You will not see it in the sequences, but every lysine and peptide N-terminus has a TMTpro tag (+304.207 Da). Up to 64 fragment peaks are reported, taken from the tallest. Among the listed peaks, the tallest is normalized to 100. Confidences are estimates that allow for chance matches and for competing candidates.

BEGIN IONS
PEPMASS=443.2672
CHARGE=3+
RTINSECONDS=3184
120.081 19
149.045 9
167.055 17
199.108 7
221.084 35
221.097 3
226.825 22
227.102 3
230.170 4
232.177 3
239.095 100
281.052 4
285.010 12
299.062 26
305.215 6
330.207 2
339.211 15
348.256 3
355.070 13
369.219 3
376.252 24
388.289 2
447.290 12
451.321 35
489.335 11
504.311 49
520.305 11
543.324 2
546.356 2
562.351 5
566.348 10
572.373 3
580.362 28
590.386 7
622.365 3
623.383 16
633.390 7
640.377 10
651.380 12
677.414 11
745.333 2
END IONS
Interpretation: AAGFPEK
Chance of being right: 99%
Alternative assignments: none close
Calculated mass: 1326.7793 Da; Mass error: +0.4 ppm; Explained intensity: 42%; Residues the ladder does not order: none
Peak assignments: b3 at 504.31, y1 at 451.32, y2 at 580.36, b1 at 376.25, imm F at 120.08, a4 at 623.38, y3++ at 339.21, b2 at 447.29, b4 at 651.38, y3 at 677.41, cleaved tag at 305.22, y2-H2O at 562.35, a1 at 348.26, y3-H2O++ at 330.21

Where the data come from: Enzyme: trypsin. Measurements were performed with Orbitrap Fusion Lumos as the instrument.